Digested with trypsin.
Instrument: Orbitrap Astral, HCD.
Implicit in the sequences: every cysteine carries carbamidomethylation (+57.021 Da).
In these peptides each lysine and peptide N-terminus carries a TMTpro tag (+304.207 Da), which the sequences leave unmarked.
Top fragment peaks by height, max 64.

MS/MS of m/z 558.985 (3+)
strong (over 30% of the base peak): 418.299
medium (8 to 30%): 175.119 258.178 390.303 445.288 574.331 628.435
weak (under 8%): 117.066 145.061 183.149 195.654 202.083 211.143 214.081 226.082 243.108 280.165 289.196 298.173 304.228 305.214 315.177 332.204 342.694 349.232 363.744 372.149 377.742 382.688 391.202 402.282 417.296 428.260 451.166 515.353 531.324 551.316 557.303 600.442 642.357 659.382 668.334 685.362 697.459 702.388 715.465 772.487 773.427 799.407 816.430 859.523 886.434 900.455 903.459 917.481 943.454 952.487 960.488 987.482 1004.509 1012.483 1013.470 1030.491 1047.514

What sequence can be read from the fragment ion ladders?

Taking the precursor at m/z 558.985 with its charge of 3+, we get a neutral mass of 1673.933 Da.

y ions read from the C-terminal end; the starting point is water plus a proton (19.018):
y1 175.119: +156.101 = R
y2 332.204: +157.085 = R(+0.98)
y3 445.288: +113.084 = L/I
y4 574.331: +129.043 = E
y5 702.388: +128.057 = Q
y6 816.430: +114.042 = N
y7 903.459: +87.029 = S
y8 960.488: +57.029 = G
y9 1047.514: +87.026 = S
The last y ion falls 627.43 short of MH+, which corresponds to an unassigned stretch

b ions in order from the N-terminus, measured from a proton (1.007):
b1 418.299: +417.292 = L/I with the terminal +304.21
b2 515.353: +97.054 = P
b3 628.435: +113.082 = L/I
b4 715.465: +87.030 = S
b5 772.487: +57.022 = G
b6 859.523: +87.036 = S

The match is the peptide IPLSGSNQEIR[Deamidated]R. Its calculated mass is 1673.939 Da. The masses do not tell L from I, so that choice is not read from the ladders.

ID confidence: very likely
Explained peaks: internal SG-CO 117.066 | internal SG 145.061 | y1 175.119 | internal PL-CO 183.149 | internal SN 202.083 | internal PL 211.143 | internal NQ 243.108 | internal PLS-H2O 280.165 | internal PLS 298.173 | cleaved tag 305.214 | y2-NH3 315.177 | y2 332.204 | y5-H2O++ 342.694 | internal NQE 372.149 | a1 390.303 | b1 418.299 | y3-NH3 428.260 | y3 445.288 | b2 515.353 | y4-NH3 557.303 | y4 574.331 | a3 600.442 | b3 628.435 | y5-NH3 685.362 | b4-H2O 697.459 | y5 702.388 | b4 715.465 | b5 772.487 | y6-NH3 799.407 | y6 816.430 | b6 859.523 | y7-NH3 886.434 | y7 903.459 | y8-NH3 943.454 | y8 960.488 | y9-NH3 1030.491 | y9 1047.514